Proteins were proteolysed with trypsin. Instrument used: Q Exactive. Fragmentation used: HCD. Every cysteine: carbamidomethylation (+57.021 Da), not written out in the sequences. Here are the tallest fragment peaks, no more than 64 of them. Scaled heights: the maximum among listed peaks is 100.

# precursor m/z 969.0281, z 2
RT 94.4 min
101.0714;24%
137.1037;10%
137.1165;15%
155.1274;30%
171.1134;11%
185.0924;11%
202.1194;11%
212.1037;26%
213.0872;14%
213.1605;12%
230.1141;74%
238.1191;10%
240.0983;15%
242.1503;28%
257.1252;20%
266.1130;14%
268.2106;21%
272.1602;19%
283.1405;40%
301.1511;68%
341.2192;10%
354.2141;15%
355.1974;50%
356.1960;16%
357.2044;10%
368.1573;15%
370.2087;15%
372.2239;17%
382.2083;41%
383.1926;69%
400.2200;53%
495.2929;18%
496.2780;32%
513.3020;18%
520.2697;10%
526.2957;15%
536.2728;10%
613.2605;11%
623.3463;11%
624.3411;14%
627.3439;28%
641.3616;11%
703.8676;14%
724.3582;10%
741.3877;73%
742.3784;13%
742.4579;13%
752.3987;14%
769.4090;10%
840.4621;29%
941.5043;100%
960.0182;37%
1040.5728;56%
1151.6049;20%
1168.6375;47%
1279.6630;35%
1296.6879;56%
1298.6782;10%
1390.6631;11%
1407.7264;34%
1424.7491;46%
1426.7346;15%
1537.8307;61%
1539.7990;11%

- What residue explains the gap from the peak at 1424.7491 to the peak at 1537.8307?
  gap=113.0816; residue=leucine or isoleucine (L/I); residue mass=113.0841

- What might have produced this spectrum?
  1. QTAVLQQQVTVNTEELK[Label:13C(6)15N(2)] (confident)

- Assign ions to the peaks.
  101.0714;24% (a1)
137.1037;10% (?)
137.1165;15% (y1-H2O)
155.1274;30% (y1)
171.1134;11% (int AV)
185.0924;11% (?)
202.1194;11% (a2)
212.1037;26% (b2-H2O)
213.0872;14% (b2-NH3)
213.1605;12% (int VL)
230.1141;74% (b2)
238.1191;10% (?)
240.0983;15% (?)
242.1503;28% (int LQ)
257.1252;20% (int QQ)
266.1130;14% (?)
268.2106;21% (y2)
272.1602;19% (int TAV)
283.1405;40% (b3-H2O)
301.1511;68% (b3)
341.2192;10% (int VLQ)
354.2141;15% (?)
355.1974;50% (?)
356.1960;16% (int QQV)
357.2044;10% (?)
368.1573;15% (?)
370.2087;15% (int LQQ)
372.2239;17% (a4)
382.2083;41% (b4-H2O)
383.1926;69% (b4-NH3)
400.2200;53% (b4)
495.2929;18% (b5-H2O)
496.2780;32% (b5-NH3)
513.3020;18% (b5)
520.2697;10% (?)
526.2957;15% (y4)
536.2728;10% (?)
613.2605;11% (?)
623.3463;11% (b6-H2O)
624.3411;14% (b6-NH3)
627.3439;28% (y5)
641.3616;11% (b6)
703.8676;14% (y12-H2O²⁺)
724.3582;10% (y6-NH3)
741.3877;73% (y6)
742.3784;13% (?)
742.4579;13% (?)
752.3987;14% (b7-NH3)
769.4090;10% (?)
840.4621;29% (y7)
941.5043;100% (y8)
960.0182;37% (p-H2O²⁺)
1040.5728;56% (y9)
1151.6049;20% (y10-NH3)
1168.6375;47% (y10)
1279.6630;35% (y11-NH3)
1296.6879;56% (y11)
1298.6782;10% (?)
1390.6631;11% (?)
1407.7264;34% (y12-NH3)
1424.7491;46% (y12)
1426.7346;15% (?)
1537.8307;61% (y13)
1539.7990;11% (?)

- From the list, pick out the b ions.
  b2, b3, b4, b5 and b6.

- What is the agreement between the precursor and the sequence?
  The calculated m/z is 969.0251, so the error is +3.1 ppm.